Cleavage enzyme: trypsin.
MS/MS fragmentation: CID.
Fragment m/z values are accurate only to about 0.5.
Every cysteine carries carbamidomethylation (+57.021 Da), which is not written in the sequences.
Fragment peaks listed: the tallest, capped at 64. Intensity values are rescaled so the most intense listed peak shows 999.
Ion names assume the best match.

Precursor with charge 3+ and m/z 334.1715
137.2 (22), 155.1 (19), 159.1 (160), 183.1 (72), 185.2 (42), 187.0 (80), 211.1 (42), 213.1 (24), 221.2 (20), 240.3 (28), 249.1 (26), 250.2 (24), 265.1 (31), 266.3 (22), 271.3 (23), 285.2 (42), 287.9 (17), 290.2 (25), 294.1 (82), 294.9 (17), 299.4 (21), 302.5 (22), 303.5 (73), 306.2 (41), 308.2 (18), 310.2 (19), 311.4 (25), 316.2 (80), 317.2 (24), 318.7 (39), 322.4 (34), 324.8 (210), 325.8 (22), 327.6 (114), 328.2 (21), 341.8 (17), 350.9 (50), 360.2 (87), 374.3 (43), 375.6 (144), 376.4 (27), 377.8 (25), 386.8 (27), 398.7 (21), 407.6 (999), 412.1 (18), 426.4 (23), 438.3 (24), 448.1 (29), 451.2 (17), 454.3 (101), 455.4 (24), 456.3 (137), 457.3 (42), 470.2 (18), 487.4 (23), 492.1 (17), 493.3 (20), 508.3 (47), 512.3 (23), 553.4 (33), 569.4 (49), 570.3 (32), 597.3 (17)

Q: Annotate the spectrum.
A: 407.6 is y6++, 159.1 is a2, 187.0 is b2

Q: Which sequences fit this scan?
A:
  SVIMDHYK[Label:13C(6)15N(2)] [near certain]